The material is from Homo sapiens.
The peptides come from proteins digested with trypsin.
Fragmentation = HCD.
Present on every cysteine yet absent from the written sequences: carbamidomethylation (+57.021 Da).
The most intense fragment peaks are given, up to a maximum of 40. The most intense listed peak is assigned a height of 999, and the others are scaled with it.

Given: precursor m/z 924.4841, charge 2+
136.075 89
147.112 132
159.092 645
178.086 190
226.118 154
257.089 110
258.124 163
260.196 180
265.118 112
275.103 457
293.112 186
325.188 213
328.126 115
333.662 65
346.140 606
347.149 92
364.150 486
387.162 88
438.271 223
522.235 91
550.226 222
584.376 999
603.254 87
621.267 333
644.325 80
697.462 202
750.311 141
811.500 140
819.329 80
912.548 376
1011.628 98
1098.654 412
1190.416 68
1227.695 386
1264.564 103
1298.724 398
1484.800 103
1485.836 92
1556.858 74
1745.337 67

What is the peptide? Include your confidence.
(ac)-YSAWAESVTNLPQVIK, almost certain, 99%

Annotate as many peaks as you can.
136.075	Y immonium
147.112	y1
159.092	W immonium
178.086	a1
226.118	internal PQ
258.124	internal AW
260.196	y2
265.118	a2
275.103	b2-H2O
293.112	b2
325.188	internal NLP
346.140	b3-H2O
364.150	b3
387.162	internal WAE
438.271	internal LPQV
522.235	a4
550.226	b4
584.376	y5
603.254	b5-H2O
621.267	b5
697.462	y6
750.311	b6
811.500	y7
819.329	b7-H2O
912.548	y8
1011.628	y9
1098.654	y10
1227.695	y11
1264.564	b11
1298.724	y12
1484.800	y13

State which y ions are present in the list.
y1, y2, y5, y6, y7, y8, y9, y10, y11, y12 and y13.

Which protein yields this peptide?
Complement component C7 (C7, P10643), residues 403 to 418.